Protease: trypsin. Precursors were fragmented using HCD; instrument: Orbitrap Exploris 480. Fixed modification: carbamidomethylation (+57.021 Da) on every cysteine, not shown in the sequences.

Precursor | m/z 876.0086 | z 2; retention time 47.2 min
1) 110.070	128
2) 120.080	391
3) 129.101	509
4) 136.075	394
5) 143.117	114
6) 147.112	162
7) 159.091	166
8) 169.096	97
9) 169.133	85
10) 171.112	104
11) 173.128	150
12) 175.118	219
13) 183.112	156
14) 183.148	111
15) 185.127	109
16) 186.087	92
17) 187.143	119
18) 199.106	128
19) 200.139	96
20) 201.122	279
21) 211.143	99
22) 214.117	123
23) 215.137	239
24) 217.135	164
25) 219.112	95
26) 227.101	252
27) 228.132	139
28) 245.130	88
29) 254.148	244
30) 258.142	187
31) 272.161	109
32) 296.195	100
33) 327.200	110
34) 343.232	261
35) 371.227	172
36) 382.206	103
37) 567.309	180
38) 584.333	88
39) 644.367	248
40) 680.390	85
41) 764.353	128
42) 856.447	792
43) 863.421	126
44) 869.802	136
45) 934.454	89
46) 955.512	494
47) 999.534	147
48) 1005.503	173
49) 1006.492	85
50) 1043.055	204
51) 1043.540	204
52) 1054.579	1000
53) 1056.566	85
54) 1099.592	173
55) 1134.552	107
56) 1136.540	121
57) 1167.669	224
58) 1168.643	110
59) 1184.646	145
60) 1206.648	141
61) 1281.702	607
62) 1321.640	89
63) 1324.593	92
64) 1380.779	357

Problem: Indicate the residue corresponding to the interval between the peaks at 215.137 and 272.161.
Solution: Subtraction gives 57.024, which matches the residue mass of glycine (G) (57.021).

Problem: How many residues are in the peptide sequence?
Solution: It contains 17 residues.

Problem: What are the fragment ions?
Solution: 1054.579 = y10; 856.447 = y8; 1281.702 = y12; 955.512 = y9; 1380.779 = y13; 343.232 = a4; 644.367 = y6; 254.148 = b3-H2O; 215.137 = b2; 1167.669 = y11; 175.118 = y1; 258.142 = internal TGV; 567.309 = b6-NH3; 371.227 = b4; 228.132 = internal NI; 214.117 = internal VN; 187.143 = a2; 327.200 = internal VNI; 272.161 = b3; 296.195 = internal VVP; 200.139 = internal NI-CO; 584.333 = b6; 680.390 = b7-NH3

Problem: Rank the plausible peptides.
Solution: LTGVVNIVVPDAELVGR, 0.99